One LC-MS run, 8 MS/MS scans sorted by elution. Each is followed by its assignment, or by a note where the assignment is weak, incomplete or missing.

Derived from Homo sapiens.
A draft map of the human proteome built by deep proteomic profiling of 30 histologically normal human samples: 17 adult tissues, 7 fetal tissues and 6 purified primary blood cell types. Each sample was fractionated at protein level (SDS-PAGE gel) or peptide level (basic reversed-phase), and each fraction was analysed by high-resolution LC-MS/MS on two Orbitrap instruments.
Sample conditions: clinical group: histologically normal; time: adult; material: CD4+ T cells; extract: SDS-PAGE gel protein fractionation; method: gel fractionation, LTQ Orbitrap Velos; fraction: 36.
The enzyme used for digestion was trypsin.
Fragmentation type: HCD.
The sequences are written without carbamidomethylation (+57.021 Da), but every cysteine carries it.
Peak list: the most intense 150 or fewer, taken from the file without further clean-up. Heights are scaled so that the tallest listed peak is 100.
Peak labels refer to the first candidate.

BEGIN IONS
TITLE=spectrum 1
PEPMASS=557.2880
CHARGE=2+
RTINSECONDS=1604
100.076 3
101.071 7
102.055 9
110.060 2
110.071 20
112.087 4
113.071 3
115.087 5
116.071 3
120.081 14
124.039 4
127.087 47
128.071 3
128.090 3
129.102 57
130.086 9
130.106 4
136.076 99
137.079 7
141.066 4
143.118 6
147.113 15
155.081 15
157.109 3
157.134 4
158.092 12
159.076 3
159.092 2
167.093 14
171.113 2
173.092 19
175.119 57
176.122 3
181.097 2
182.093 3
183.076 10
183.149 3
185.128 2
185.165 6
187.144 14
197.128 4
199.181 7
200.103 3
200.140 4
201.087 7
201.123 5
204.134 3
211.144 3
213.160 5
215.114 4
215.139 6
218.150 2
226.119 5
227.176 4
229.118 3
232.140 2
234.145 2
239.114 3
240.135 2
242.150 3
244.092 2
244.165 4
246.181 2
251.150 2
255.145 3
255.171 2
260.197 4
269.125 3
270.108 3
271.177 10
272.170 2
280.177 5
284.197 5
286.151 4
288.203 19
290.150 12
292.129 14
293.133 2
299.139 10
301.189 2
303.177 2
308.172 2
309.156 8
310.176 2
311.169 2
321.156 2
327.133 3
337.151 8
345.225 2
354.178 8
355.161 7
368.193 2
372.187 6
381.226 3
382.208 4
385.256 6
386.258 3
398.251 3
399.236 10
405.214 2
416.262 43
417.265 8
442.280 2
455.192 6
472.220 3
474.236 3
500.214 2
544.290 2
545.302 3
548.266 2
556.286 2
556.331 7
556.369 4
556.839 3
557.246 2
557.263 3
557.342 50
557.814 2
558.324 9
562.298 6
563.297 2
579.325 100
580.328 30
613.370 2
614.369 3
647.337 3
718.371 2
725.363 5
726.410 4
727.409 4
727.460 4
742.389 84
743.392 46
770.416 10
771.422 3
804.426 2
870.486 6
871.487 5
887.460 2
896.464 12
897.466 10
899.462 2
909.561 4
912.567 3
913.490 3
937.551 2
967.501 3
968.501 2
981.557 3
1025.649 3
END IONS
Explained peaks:
579.325,y4
136.076,Y immonium
742.389,y5
175.119,y1
743.392,y5 M+1
416.262,y3
580.328,y4 M+1
173.092,a2
288.203,y2
292.129,YQ internal
896.464,y6-NH3
158.092,y1-NH3
271.177,y2-NH3
299.139,YY-CO internal
897.466,y6-NH3 M+1
183.076,b2-H2O
399.236,y3-NH3
102.055,a1
417.265,y3 M+1
354.178,b3-H2O
355.161,b3-NH3
137.079,Y immonium M+1
201.087,b2
101.071,Q immonium
372.187,b3
562.298,y4-NH3
455.192,YYQ internal
725.363,y5-NH3
112.087,R-NH3 immonium
327.133,YY internal
398.251,y3-H2O
176.122,y1 M+1
967.501,y7-NH3
242.150,QL internal
913.490,y6
157.109,y1-H2O
563.297,y4-NH3 M+1
968.501,y7-NH3 M+1
405.214,YQL internal
293.133,YQ internal M+1
Candidates, best first:
1) EAK[Carbamyl]YYQLR [0.95]
Protein match: Dipeptidyl peptidase 4 (DPP4, P27487)

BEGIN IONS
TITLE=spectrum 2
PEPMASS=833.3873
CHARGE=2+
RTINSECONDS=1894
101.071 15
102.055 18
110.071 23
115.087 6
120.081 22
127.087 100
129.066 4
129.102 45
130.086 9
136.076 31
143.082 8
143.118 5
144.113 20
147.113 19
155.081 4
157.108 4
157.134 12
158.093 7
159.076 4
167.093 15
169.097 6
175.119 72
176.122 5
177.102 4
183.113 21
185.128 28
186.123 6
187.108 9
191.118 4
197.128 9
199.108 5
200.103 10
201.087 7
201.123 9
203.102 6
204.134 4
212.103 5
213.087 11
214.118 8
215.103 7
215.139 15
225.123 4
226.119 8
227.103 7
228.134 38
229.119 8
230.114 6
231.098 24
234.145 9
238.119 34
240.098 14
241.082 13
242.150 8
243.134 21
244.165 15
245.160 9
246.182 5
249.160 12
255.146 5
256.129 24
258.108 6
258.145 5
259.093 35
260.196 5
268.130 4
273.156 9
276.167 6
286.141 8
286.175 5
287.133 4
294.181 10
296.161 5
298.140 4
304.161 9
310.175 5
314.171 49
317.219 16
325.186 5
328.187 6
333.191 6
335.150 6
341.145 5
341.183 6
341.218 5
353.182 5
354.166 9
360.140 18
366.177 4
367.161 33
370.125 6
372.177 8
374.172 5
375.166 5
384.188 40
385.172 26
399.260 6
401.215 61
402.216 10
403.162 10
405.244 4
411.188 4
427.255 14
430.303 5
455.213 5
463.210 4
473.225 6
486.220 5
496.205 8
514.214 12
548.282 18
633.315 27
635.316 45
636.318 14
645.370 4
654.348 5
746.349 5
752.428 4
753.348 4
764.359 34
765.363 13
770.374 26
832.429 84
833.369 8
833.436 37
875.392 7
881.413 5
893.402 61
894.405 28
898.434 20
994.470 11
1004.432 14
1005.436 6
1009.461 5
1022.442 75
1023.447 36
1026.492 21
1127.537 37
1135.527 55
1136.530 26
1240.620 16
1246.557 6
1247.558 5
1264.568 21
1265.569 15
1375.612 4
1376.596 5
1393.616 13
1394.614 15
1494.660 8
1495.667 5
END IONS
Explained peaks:
1022.442,y8
175.119,y1
893.402,y7
401.215,y3
1135.527,y9
635.316,y5
384.188,b3-H2O
1023.447,y8 M+1
764.359,y6
894.405,y7 M+1
1136.530,y9 M+1
385.172,b3-NH3
256.129,b2-NH3
120.081,F immonium
1264.568,y10
144.113,a1
102.055,E immonium
548.282,y4
360.140,TEE internal
1265.569,y10 M+1
1394.614,y11 M+1
1004.432,y8-H2O
636.318,y5 M+1
1393.616,y11
765.363,y6 M+1
514.214,b4-NH3
402.216,y3 M+1
273.156,b2
245.160,a2
304.161,y2
354.166,EEL-H2O internal
372.177,EEL internal
1494.660,y12
875.392,y7-H2O
158.093,y1-NH3
1246.557,y10-H2O
1005.436,y8-H2O M+1
473.225,TEEL internal
1247.558,y10-H2O M+1
1495.667,y12 M+1
746.349,y6-H2O
1376.596,y11-NH3
255.146,b2-H2O
374.172,y6-NH3++
176.122,y1 M+1
1375.612,y11-H2O
287.133,y2-NH3
157.108,y1-H2O
Candidates, best first:
1) [Carbamyl]-KTEELEEESFPER [0.99]
Protein match: Thyroid hormone receptor-associated protein 3 (THRAP3, Q9Y2W1)

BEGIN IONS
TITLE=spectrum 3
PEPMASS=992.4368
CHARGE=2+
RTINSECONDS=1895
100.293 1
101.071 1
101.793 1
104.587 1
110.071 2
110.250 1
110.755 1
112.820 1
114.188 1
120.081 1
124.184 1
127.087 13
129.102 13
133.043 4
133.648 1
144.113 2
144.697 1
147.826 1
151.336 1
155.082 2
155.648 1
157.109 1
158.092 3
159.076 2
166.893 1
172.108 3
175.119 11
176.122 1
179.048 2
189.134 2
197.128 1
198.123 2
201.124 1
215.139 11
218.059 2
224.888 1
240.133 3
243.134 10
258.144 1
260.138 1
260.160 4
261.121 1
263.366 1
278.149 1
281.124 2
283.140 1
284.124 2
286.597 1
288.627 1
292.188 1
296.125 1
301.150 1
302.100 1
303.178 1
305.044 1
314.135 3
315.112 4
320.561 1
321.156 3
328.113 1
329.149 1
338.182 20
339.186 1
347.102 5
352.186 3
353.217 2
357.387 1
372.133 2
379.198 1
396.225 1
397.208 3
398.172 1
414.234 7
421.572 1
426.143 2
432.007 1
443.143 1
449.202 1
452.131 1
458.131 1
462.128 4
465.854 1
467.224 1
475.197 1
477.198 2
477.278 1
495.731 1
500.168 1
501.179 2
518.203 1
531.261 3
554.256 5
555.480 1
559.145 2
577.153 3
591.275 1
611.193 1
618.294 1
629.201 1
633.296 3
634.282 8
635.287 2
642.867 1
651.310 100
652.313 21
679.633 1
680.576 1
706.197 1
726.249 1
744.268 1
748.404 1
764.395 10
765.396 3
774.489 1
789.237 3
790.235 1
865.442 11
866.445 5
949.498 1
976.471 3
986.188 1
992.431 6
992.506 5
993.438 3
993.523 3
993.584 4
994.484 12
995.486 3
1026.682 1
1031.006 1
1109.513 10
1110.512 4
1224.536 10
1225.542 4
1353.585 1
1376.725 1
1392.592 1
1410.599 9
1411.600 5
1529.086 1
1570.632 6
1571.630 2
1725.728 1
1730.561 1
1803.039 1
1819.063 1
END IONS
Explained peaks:
651.310,y5
652.313,y5 M+1
338.182,y2
129.102,a1
994.484,y8
215.139,TI internal
865.442,y7
175.119,y1
1109.513,y9
764.395,y6
1224.536,y10
1410.599,y12
634.282,y5-NH3
414.234,b3
992.431,p++
1570.632,y13
347.102,CGE internal
554.256,y4
866.445,y7 M+1
1411.600,y12 M+1
1225.542,y10 M+1
462.128,CGED internal
133.043,C(cam) immonium
1110.512,y9 M+1
397.208,b3-NH3
995.486,y8 M+1
976.471,y8-H2O
158.092,y1-NH3
633.296,y5-H2O
314.135,PSE internal
321.156,y2-NH3
765.396,y6 M+1
477.198,PSEY internal
1571.630,y13 M+1
635.287,y5-NH3 M+1
218.059,CG internal
396.225,b3-H2O
1392.592,y12-H2O
258.144,a2
296.125,PSE-H2O internal
467.224,y3
176.122,y1 M+1
1353.585,y11
157.109,y1-H2O
339.186,y2 M+1
475.197,EKCG internal
197.128,TI-H2O internal
302.100,GED internal
Candidates, best first:
1) [Carbamyl]-LEKCGEDDETIPSEYR [0.95]
Protein match: Calpastatin (CAST, P20810)

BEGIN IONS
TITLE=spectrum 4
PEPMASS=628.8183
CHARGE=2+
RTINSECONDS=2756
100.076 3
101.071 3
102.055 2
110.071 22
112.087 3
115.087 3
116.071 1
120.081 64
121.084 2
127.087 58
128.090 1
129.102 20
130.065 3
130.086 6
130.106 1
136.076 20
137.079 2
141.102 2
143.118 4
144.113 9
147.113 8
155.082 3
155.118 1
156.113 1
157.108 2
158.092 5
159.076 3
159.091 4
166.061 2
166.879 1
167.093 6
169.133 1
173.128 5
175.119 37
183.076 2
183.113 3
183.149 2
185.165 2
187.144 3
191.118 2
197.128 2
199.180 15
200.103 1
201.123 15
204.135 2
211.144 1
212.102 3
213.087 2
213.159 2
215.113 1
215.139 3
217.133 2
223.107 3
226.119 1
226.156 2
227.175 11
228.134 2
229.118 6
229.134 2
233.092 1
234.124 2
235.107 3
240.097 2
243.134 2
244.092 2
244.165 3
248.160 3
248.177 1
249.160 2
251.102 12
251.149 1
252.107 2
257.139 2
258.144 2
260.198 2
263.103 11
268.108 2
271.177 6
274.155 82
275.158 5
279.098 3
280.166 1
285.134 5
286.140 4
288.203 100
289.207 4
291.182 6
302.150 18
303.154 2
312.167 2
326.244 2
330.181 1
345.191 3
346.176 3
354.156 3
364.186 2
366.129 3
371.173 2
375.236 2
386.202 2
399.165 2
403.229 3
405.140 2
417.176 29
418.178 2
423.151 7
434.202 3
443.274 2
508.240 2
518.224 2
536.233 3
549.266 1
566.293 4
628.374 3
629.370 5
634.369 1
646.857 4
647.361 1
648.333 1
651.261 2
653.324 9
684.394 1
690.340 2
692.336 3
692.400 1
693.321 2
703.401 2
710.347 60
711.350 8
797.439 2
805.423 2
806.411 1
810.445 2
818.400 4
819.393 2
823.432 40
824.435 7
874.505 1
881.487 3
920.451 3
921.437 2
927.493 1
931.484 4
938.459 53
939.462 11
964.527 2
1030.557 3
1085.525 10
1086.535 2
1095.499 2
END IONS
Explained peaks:
288.203,y2
120.081,F immonium
710.347,y6
938.459,y8
823.432,y7
175.119,y1
417.176,b3-NH3
136.076,Y immonium
302.150,b2-NH3
201.123,DL-CO internal
251.102,SY internal
939.462,y8 M+1
263.103,FD internal
1085.525,y9
653.324,y5
144.113,a1
711.350,y6 M+1
423.151,GSYD internal
824.435,y7 M+1
271.177,y2-NH3
291.182,a2
229.118,DL internal
158.092,y1-NH3
289.207,y2 M+1
286.140,DLG internal
566.293,y4
403.229,y3
235.107,FD-CO internal
692.336,y6-H2O
920.451,y8-H2O
346.176,b6++
434.202,b3
112.087,R-NH3 immonium
223.107,SY-CO internal
366.129,SYD internal
279.098,YD internal
258.144,LGS internal
386.202,y3-NH3
921.437,y8-NH3
121.084,F immonium M+1
157.108,y1-H2O
137.079,Y immonium M+1
418.178,b3-NH3 M+1
303.154,b2-NH3 M+1
252.107,SY internal M+1
693.321,y6-NH3
805.423,y7-H2O
1086.535,y9 M+1
549.266,y4-NH3
233.092,SY-H2O internal
806.411,y7-NH3
Candidates, best first:
1) [Carbamyl]-KFDLGSYDIR [0.99]
Protein match: Endoplasmic reticulum aminopeptidase 2 (ERAP2, Q6P179)

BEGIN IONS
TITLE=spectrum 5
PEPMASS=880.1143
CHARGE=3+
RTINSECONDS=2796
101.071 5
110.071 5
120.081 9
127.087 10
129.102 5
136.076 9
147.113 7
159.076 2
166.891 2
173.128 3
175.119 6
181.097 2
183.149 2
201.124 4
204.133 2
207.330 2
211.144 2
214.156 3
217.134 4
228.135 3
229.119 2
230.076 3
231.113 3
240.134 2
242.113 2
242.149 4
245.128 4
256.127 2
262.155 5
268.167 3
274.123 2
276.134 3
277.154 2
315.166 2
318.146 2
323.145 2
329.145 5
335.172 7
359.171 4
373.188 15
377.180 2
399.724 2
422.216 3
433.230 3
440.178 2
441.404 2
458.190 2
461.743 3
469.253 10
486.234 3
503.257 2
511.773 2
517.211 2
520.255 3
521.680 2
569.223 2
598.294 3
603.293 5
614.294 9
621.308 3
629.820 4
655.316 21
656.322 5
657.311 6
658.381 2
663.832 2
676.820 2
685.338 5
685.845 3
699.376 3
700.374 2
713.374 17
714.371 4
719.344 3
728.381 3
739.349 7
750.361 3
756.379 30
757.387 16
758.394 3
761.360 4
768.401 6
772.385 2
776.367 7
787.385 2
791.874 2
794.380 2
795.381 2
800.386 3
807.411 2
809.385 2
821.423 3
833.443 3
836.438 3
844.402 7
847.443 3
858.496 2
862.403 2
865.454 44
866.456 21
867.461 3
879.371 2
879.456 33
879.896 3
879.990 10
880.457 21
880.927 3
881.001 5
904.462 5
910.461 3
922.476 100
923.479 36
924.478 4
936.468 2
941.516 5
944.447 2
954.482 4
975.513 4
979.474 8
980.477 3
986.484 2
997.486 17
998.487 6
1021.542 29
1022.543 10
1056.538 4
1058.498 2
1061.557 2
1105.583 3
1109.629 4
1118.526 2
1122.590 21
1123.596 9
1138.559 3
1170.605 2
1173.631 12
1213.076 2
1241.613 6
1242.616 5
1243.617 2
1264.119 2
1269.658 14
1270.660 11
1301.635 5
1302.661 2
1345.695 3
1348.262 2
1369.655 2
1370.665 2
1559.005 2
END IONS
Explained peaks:
922.476,y10
865.454,y9
923.479,y10 M+1
756.379,b6
1021.542,y11
655.316,y7
1122.590,y12
866.456,y9 M+1
997.486,b9
757.387,b6 M+1
373.188,PFQ internal
1269.658,y13
1270.660,y13 M+1
469.253,y5
1022.543,y11 M+1
1123.596,y12 M+1
136.076,Y immonium
120.081,F immonium
614.294,PGSPFQ internal
979.474,b9-H2O
335.172,b2
147.113,y1
739.349,b6-NH3
1241.613,b11
998.487,b9 M+1
768.401,y8
657.311,b5
101.071,Q immonium
685.338,b12++
904.462,y10-H2O
129.102,y1-H2O
110.071,H immonium
656.322,y7 M+1
1242.616,b11 M+1
359.171,QFT-H2O internal
924.478,y10 M+2
217.134,PF-CO internal
245.128,PF internal
201.124,TV internal
800.386,b14-H2O++
728.381,a6
520.255,b4
173.128,TV-CO internal
621.308,b11++
758.394,b6 M+2
685.845,b12++ M+1
980.477,b9-H2O M+1
847.443,y9-H2O
598.294,y6
433.230,y9++
422.216,GQHV internal
867.461,y9 M+2
276.134,FQ internal
910.461,b8
268.167,GPL internal
461.743,y10++
821.423,y16++
486.234,PGSPF internal
750.361,b13-NH3++
1243.617,b11 M+2
1370.665,b12 M+1
242.113,PGS internal
1369.655,b12
183.149,PL-CO internal
323.145,GQH internal
211.144,PL internal
318.146,b2-NH3
377.180,QFT internal
676.820,b12-NH3++
Candidates, best first:
1) [Carbamyl]-YKGQHVPGSPFQFTVGPLGEGGAHK [0.99]
Protein match: Filamin-A (FLNA, P21333)

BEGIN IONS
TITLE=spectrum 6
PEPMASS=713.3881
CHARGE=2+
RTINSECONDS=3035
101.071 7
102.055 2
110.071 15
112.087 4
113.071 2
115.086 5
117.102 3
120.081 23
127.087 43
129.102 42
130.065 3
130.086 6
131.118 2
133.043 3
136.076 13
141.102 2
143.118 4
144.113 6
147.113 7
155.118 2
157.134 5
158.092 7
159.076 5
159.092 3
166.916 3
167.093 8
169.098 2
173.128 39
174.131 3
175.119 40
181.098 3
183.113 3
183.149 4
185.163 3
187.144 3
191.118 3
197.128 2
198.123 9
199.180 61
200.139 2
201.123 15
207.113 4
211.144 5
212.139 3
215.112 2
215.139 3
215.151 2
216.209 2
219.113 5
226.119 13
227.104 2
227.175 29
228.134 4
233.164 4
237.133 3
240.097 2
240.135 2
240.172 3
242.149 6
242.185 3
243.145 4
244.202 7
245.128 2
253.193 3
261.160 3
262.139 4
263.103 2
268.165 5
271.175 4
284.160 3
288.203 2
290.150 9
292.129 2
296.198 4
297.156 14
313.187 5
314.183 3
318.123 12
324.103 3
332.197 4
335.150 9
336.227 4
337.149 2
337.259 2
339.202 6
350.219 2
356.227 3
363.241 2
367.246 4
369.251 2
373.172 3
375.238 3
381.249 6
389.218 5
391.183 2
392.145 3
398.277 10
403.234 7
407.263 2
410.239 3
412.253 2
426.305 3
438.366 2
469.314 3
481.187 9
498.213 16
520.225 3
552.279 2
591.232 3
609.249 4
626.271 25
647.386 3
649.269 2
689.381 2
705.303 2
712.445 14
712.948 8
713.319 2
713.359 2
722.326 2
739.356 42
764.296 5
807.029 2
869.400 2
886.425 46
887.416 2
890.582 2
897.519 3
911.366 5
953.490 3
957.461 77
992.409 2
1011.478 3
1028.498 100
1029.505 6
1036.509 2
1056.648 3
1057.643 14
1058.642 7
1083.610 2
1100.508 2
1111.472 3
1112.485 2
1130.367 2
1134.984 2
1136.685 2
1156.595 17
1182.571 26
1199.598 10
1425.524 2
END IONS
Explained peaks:
1028.498,y8
957.461,y7
886.425,y6
129.102,a1
739.356,y5
175.119,y1
626.271,y4
120.081,F immonium
1156.595,y9
498.213,y3
136.076,Y immonium
318.123,y2-NH3
398.277,b3
290.150,AAF internal
481.187,y3-NH3
335.150,y2
101.071,Q immonium
158.092,y1-NH3
403.234,AAFL internal
242.149,LQ internal
381.249,b3-NH3
1029.505,y8 M+1
219.113,AF internal
389.218,FLQ internal
609.249,y4-NH3
112.087,R-NH3 immonium
332.197,AFL internal
271.175,KAA internal
233.164,FL-CO internal
469.314,b4
324.103,YC internal
133.043,C(cam) immonium
1011.478,y8-NH3
191.118,AF-CO internal
261.160,FL internal
242.185,a2
722.326,y5-NH3
292.129,QY internal
200.139,KA internal
869.400,y6-NH3
552.279,FLQY internal
Candidates, best first:
1) [Carbamyl]-LLKAAFLQYCR [0.60]
2) LLK[Carbamyl]AAFLQYCR [0.35]
Protein match: Nuclear pore complex protein Nup133 (NUP133, Q8WUM0)

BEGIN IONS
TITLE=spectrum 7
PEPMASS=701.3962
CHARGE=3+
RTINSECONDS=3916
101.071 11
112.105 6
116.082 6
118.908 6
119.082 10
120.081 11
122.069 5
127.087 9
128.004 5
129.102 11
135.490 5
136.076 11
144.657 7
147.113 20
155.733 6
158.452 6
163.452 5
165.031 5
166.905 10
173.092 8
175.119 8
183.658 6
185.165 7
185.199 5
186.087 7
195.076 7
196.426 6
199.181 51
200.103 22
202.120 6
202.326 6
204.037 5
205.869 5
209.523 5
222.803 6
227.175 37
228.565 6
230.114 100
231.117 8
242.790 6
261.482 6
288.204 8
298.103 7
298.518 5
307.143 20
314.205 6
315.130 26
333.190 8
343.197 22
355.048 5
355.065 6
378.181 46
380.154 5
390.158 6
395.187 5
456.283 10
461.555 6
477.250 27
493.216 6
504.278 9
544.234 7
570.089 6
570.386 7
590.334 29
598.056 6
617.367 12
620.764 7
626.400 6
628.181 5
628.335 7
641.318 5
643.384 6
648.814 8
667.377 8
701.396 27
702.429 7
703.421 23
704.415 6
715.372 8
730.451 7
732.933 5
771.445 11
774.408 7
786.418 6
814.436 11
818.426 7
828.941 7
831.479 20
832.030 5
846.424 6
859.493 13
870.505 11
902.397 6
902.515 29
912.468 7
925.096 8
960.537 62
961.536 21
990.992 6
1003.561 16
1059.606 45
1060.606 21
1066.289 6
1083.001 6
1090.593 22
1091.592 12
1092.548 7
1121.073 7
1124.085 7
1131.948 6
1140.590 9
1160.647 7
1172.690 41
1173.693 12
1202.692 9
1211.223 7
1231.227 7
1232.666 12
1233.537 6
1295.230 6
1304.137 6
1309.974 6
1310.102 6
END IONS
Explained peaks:
230.114,AAS internal
378.181,y3
590.334,y5
902.515,y8
477.250,y4
701.396,p+++
703.421,y6
1090.593,y10
831.479,y7
147.113,y1
307.143,y2
1003.561,y9
1091.592,y10 M+1
1232.666,y12
129.102,a1
870.505,b8
101.071,Q immonium
231.117,AAS internal M+1
643.384,b6
Candidates, best first:
1) [Carbamyl]-LISSAKQVAASTAQLLVACK [0.75]
2) LISSAK[Carbamyl]QVAASTAQLLVACK [0.20]

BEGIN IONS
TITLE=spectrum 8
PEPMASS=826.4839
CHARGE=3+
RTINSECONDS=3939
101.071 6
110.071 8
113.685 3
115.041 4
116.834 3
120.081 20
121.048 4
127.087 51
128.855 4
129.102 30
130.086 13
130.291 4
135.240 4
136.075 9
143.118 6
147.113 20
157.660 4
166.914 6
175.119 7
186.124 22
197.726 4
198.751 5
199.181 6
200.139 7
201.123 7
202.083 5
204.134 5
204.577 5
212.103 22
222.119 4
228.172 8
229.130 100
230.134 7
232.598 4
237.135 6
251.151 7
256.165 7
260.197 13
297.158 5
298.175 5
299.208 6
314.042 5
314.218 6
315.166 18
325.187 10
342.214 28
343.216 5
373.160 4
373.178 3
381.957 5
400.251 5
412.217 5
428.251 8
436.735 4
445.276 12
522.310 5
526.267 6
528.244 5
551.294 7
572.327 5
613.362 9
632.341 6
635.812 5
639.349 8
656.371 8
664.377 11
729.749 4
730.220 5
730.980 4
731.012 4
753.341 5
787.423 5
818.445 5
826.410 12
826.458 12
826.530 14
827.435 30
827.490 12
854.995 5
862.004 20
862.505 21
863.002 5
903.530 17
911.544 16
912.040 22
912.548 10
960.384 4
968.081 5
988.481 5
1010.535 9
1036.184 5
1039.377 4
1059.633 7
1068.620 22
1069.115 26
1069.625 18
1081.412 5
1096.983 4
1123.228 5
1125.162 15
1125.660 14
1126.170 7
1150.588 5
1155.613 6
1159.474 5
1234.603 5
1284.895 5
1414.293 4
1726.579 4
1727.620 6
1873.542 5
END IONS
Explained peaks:
229.130,b2
129.102,y1-H2O
342.214,b3
1069.115,y19++ M+1
212.103,b2-NH3
1068.620,y19++
912.040,y16++ M+1
862.505,y15++ M+1
862.004,y15++
120.081,F immonium
147.113,y1
315.166,ISN internal
1069.625,y19++ M+2
903.530,y8
911.544,y16++
1125.162,y20++
1125.660,y20++ M+1
260.197,y2
130.086,y1-NH3
445.276,y4
325.187,b3-NH3
912.548,y16++ M+2
110.071,H immonium
428.251,y4-NH3
639.349,b6-NH3
656.371,b6
1126.170,y20++ M+2
230.134,b2 M+1
1059.633,y9
201.123,IS internal
251.151,HI internal
237.135,VH internal
101.071,Q immonium
314.218,a3
526.267,b5-NH3
202.083,SN internal
343.216,b3 M+1
297.158,ISN-H2O internal
412.217,b4-NH3
968.081,y17++
863.002,y15++ M+2
Candidates, best first:
1) [Carbamyl]-GKISNIVHISNLVRPFTLGQLK [0.90]
Protein match: Apoptotic chromatin condensation inducer in the nucleus (ACIN1, Q9UKV3)